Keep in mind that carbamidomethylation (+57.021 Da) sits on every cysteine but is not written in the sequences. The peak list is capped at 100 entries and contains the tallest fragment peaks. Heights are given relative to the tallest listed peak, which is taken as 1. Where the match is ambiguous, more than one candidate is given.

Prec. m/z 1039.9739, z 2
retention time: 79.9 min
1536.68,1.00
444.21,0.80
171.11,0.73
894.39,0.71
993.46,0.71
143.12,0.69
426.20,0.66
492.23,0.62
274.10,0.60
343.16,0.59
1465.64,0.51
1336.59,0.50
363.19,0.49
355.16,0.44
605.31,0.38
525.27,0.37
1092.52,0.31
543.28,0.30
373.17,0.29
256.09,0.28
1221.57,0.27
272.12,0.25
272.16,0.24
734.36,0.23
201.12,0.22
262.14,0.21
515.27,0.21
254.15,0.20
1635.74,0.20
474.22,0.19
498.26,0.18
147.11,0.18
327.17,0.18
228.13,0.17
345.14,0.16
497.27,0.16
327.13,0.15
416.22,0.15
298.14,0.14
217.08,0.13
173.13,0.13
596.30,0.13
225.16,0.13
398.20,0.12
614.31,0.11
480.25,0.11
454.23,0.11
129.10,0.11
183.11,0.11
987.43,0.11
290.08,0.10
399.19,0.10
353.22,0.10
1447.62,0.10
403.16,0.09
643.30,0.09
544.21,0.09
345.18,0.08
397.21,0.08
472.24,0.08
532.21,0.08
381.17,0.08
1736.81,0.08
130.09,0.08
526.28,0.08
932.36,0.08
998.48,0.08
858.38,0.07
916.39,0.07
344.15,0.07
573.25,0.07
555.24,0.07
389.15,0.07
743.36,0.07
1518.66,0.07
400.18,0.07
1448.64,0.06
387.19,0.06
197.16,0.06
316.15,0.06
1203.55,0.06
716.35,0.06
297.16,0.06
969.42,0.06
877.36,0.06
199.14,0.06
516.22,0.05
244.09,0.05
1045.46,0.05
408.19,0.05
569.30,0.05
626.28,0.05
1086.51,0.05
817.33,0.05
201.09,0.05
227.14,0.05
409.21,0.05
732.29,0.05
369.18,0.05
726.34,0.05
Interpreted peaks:
m/z 147.11: y1
m/z 262.14: y2
m/z 363.19: y3
m/z 492.23: y4
m/z 605.31: y5
m/z 734.36: y6
m/z 894.39: y7
m/z 993.46: y8
m/z 1092.52: y9
m/z 1221.57: y10
m/z 1336.59: y11
m/z 1465.64: y12
m/z 1536.68: y13
m/z 1635.74: y14
m/z 1736.81: y15
m/z 171.11: b2
m/z 228.13: b3
m/z 343.16: b4
m/z 444.21: b5
m/z 543.28: b6
m/z 614.31: b7
m/z 743.36: b8
m/z 858.38: b9
m/z 987.43: b10
m/z 129.10: y1-18
m/z 130.09: y1-17
m/z 474.22: y4-18
m/z 716.35: y6-18
m/z 877.36: y7-17
m/z 1203.55: y10-18
m/z 1447.62: y12-18
m/z 1518.66: y13-18
m/z 426.20: b5-18
m/z 525.27: b6-18
m/z 596.30: b7-18
m/z 969.42: b10-18
m/z 143.12: a2
m/z 416.22: a5
m/z 173.13: TV-28 internal
m/z 183.11: TV-18 internal
m/z 199.14: VV internal
m/z 201.09: AE internal
m/z 201.12: TV internal
m/z 217.08: DT internal
m/z 254.15: TVA-18 internal
m/z 256.09: GDT-18 internal
m/z 272.12: VGD internal
m/z 272.16: TVA internal
m/z 274.10: GDT internal
m/z 290.08: CE internal
m/z 298.14: DTV-18 internal
m/z 316.15: DTV internal
m/z 344.15: DEV internal
m/z 373.17: VGDT internal
m/z 387.19: DTVA internal
m/z 389.15: VCE internal
m/z 403.16: CEI internal
m/z 532.21: CEIE internal
Best match: AVGDTVAEDEVVCEIETDK
Est. probability: 0.99
Elemental formula: C85H139N21O37S
Precursor error: -1.4 ppm
Matched intensity: 79%
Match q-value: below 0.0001
Species: Homo sapiens
Stretches of unproven order: A1-V2

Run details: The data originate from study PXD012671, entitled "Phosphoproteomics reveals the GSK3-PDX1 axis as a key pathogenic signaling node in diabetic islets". Species in the dataset: Homo sapiens and Mus musculus. Sample details: material: pancreatic islets. Protease for the digest: trypsin. Spectra from Q Exactive, fragmentation method HCD.